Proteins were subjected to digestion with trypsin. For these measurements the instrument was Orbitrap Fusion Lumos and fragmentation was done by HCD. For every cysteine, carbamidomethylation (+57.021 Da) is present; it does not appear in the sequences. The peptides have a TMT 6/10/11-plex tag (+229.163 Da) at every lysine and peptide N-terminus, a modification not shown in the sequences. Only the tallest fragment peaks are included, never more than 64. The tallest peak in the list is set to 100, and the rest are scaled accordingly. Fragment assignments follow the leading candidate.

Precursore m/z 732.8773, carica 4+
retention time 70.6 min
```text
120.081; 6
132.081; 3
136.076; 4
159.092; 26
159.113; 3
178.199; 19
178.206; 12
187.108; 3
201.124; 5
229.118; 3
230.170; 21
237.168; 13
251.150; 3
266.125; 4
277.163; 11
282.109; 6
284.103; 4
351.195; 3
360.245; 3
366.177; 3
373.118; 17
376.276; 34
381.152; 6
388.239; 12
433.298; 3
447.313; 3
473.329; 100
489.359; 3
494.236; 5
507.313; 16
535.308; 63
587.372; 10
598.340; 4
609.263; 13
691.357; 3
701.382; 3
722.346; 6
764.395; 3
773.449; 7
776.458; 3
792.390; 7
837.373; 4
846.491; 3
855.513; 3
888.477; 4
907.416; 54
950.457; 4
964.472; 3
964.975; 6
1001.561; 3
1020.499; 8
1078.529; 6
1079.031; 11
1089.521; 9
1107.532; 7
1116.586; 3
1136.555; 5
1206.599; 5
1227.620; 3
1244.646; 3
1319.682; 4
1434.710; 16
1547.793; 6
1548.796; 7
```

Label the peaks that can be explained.
- 120.08: immonium F
- 159.09: immonium W
- 159.11: internal SV-CO
- 187.11: internal SV
- 201.12: internal IS
- 229.12: internal DI
- 230.17: whole tag
- 237.17: y2(2+)
- 251.15: internal IH
- 266.13: internal HQ
- 360.25: a2
- 366.18: internal DIH
- 373.12: internal PCD
- 376.28: y1
- 381.15: internal HQD
- 388.24: b2
- 473.33: y2
- 494.24: internal DIHQ
- 507.31: a3
- 535.31: b3
- 587.37: y3
- 691.36: y9(2+)
- 764.40: a5
- 773.45: y4
- 792.39: b5
- 888.48: y5
- 907.42: b6
- 964.47: b15(2+)
- 964.98: b15(2+)+i
- 1001.56: y6
- 1020.50: b7
- 1078.53: b17(2+)
- 1079.03: b17(2+)+i
- 1089.52: b8-H2O
- 1107.53: b8
- 1116.59: y7
- 1206.60: b9
- 1227.62: y8-NH3
- 1244.65: y8
- 1319.68: b10
- 1434.71: b11
- 1547.79: b12
- 1548.80: b12+i

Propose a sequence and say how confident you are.
GTFPCDISVLDIHQDLDWNPK
Confidence: 99%

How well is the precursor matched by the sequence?
The theoretical m/z is 732.8796, which gives an error of -3.1 ppm.